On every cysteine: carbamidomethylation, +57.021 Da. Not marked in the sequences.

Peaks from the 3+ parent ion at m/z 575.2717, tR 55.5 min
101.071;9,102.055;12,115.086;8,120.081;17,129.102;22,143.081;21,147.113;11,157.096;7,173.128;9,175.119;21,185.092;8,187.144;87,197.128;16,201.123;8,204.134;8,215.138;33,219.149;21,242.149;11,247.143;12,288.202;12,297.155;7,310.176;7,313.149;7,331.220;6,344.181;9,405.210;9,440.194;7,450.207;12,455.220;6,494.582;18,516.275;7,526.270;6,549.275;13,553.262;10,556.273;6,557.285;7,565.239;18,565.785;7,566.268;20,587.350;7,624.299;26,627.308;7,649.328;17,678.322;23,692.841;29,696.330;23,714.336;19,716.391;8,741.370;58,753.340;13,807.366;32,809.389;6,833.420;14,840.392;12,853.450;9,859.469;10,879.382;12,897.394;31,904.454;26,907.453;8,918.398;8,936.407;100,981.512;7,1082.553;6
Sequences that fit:
1. TPQQTASLGSEADQYK - 90%
Modifications: none | Formula: C72H114N20O29 | Calculated mass: 1722.8061 Da | Mass error: -7.4 ppm | Cleavages seen: 10 of 15 | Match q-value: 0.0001
Peaks accounted for: 101.071 [imm. Q]; 102.055 [imm. E]; 129.102 [y1-H2O]; 147.113 [y1]; 310.176 [y2]; 440.194 [y8-H2O(2+)]; 455.220 [b4]; 553.262 [y4]; 556.273 [b5]; 624.299 [y5]; 627.308 [b6]; 696.330 [b7-H2O]; 714.336 [b7]; 753.340 [y6]; 879.382 [y8-H2O]; 897.394 [y8]
Probable co-eluting peptide: AAVPSGASTGAHEAVELR (3+, m/z 574.96): 143.081 [b2]; 175.119 [y1]; 242.149 [b3]; 288.202 [y2]; 587.350 [y5]; 716.391 [y6]; 853.450 [y7]; 981.512 [y9]; 1082.553 [y10]

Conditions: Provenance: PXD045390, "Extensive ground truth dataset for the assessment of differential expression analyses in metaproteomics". Proteins were digested with trypsin. Mass spectrometer Orbitrap Exploris 480, fragmentation HCD.